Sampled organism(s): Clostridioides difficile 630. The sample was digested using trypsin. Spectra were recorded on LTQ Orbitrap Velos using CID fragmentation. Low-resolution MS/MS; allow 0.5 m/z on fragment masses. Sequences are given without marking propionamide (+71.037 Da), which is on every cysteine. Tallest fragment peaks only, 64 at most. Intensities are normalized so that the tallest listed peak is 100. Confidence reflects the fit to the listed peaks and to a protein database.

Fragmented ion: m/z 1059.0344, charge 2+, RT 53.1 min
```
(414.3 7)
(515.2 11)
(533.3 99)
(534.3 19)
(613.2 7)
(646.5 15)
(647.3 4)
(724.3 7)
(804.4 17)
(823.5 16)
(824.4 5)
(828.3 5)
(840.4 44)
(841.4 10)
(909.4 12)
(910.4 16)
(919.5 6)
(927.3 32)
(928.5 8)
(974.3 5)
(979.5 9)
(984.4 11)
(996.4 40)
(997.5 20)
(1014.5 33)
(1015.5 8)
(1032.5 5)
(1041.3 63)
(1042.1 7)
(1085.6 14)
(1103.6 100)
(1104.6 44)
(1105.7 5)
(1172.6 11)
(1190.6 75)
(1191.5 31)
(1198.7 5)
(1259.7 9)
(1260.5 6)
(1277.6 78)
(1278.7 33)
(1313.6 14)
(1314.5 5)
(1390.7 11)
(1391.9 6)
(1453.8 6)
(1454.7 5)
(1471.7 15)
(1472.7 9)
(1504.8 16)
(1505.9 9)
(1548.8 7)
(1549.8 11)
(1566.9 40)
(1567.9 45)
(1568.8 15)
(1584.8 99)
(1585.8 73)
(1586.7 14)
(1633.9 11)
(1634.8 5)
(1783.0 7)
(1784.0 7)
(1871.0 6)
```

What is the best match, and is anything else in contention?
AVVDVENLSSPSDGTLPTSKT
Match confidence: near certain, 99%

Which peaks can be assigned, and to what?
1103.6: y11 | 533.3: y5 | 1584.8: b16 | 1277.6: y13 | 1190.6: y12 | 1585.8: b16 iso1 | 840.4: b8 | 1104.6: y11 iso1 | 996.4: b10-H2O | 1014.5: b10 | 1278.7: y13 iso1 | 927.3: b9 | 1191.5: y12 iso1 | 534.3: y5 iso1 | 804.4: y8 | 910.4: b9-NH3 | 1504.8: y15 | 823.5: b8-NH3 | 1471.7: b15 | 646.5: y6 | 1085.6: y11-H2O | 1313.6: b13 | 909.4: b9-H2O | 1172.6: y12-H2O | 1390.7: y14 | 515.2: y5-H2O | 1633.9: y16 | 841.4: b8 iso1 | 1505.9: y15 iso1 | 1472.7: b15 iso1 | 1259.7: y13-H2O | 1015.5: b10 iso1 | 928.5: b9 iso1 | 1784.0: b18 iso1 | 613.2: b6 | 1783.0: b18 | 1391.9: y14 iso1 | 1453.8: b15-H2O | 919.5: y9 | 1198.7: b12 | 1314.5: b13 iso1 | 1634.8: y16 iso1 | 824.4: b8-NH3 iso1 | 647.3: y6 iso1

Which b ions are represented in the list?
b6, b8, b9, b10, b12, b13, b15, b16 and b18.

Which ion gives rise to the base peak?
Assignment for m/z 1103.6: y11, i.e. the last 11 residues (PSDGTLPTSKT), charge 1+.